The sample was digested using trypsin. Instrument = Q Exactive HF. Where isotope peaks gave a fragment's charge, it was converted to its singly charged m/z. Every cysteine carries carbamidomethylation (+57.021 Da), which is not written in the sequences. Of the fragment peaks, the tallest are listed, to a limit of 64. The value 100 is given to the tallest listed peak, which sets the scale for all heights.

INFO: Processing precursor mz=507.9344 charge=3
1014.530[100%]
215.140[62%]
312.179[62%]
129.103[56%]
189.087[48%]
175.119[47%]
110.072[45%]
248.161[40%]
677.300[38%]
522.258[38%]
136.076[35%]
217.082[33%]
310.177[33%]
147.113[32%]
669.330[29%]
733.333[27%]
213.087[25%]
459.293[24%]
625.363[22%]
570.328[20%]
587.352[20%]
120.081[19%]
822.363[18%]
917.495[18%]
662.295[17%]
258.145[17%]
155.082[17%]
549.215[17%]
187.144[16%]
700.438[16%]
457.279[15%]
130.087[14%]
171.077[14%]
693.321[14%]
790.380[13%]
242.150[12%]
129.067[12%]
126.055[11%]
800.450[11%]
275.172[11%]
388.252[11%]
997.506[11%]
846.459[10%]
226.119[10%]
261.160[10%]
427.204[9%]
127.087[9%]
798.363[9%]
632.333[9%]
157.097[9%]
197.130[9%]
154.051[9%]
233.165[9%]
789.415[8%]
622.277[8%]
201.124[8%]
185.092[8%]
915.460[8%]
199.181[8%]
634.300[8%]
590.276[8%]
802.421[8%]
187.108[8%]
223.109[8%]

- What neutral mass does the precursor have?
  1520.781 Da, found by subtracting 1.00728 from the m/z and multiplying the difference by 3.

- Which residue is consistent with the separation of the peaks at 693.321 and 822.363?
  Observed difference: 129.042. Matching residue: glutamate (E). Residue mass: 129.043.

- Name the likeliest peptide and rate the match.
  #1 SKYGEGAELQALQK (confidence 99%)

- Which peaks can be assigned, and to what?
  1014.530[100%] unknown
215.140[62%] unknown
312.179[62%] unknown
129.103[56%] y1-H2O
189.087[48%] unknown
175.119[47%] unknown
110.072[45%] unknown
248.161[40%] unknown
677.300[38%] unknown
522.258[38%] unknown
136.076[35%] Imm-Y
217.082[33%] unknown
310.177[33%] unknown
147.113[32%] y1
669.330[29%] unknown
733.333[27%] unknown
213.087[25%] unknown
459.293[24%] y4
625.363[22%] unknown
570.328[20%] y5-NH3
587.352[20%] y5
120.081[19%] unknown
822.363[18%] b8
917.495[18%] unknown
662.295[17%] unknown
258.145[17%] y2-NH3
155.082[17%] unknown
549.215[17%] unknown
187.144[16%] unknown
700.438[16%] y6
457.279[15%] unknown
130.087[14%] y1-NH3
171.077[14%] unknown
693.321[14%] b7
790.380[13%] unknown
242.150[12%] unknown
129.067[12%] unknown
126.055[11%] unknown
800.450[11%] unknown
275.172[11%] y2
388.252[11%] y3
997.506[11%] unknown
846.459[10%] unknown
226.119[10%] unknown
261.160[10%] unknown
427.204[9%] unknown
127.087[9%] unknown
798.363[9%] unknown
632.333[9%] unknown
157.097[9%] unknown
197.130[9%] unknown
154.051[9%] unknown
233.165[9%] unknown
789.415[8%] unknown
622.277[8%] unknown
201.124[8%] unknown
185.092[8%] unknown
915.460[8%] unknown
199.181[8%] unknown
634.300[8%] unknown
590.276[8%] unknown
802.421[8%] unknown
187.108[8%] unknown
223.109[8%] unknown